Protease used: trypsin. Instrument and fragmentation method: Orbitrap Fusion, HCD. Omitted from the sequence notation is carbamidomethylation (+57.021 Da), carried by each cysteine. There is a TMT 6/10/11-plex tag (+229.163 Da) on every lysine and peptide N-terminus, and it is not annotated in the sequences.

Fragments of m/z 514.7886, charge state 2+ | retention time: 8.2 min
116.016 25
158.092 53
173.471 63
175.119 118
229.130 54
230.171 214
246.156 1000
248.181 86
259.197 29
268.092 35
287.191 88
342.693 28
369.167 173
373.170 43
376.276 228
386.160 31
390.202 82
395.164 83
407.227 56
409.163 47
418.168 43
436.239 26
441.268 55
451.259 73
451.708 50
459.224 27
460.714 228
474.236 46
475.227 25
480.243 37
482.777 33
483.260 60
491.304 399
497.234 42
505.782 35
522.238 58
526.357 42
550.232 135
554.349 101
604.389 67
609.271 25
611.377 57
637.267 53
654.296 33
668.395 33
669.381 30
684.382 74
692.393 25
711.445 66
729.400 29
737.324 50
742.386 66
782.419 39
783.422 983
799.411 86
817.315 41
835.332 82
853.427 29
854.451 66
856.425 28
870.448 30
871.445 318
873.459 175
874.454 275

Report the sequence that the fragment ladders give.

A neutral mass of 1027.563 Da follows from the precursor at m/z 514.7886 with charge 2+.

y series, C-terminal end first, starting from the mass of water plus a proton (19.018):
y1 175.119: +156.101 = R
y2 246.156: +71.037 = A
y ion 475.227: +229.071 = a gap that may be D + N (this step gives no order)
y ion 742.386: +267.159 = a stretch of undetermined residues
Whole peptide (MH+) minus the last y ion: 286.18 = G with the terminal +229.16

In the b series, reading runs from the N-terminus and begins at a proton (1.007):
b1 287.191: +286.184 = G with the terminal +229.16
b3 441.268: +154.077 = a gap that may be G + P (this step gives no order)
b4 554.349: +113.081 = L/I
b5 611.377: +57.028 = G
b6 668.395: +57.018 = G
b7 783.422: +115.027 = D
b8 854.451: +71.029 = A
Subtract the last b ion from the whole peptide (MH+, less water): 156.11 = R

These singly charged ions give only part of the sequence: G<gap 154.077>LGGDAR. I and L are not distinguished.

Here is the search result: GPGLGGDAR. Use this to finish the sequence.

154.077 Da is PG, whose residues add up to 154.074.
Calculated mass 1027.561 Da; observed 1027.563 Da.

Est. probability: 99%
Peak identities: 158.092 y1-NH3 | 175.119 y1 | 229.130 y2-NH3 | 230.171 intact tag | 246.156 y2 | 259.197 a1 | 287.191 b1 | 441.268 b3 | 475.227 y5 | 497.234 int PGLGGD | 505.782 parent-H2O^2+ | 526.357 a4 | 554.349 b4 | 611.377 b5 | 668.395 b6 | 742.386 y8 | 783.422 b7 | 854.451 b8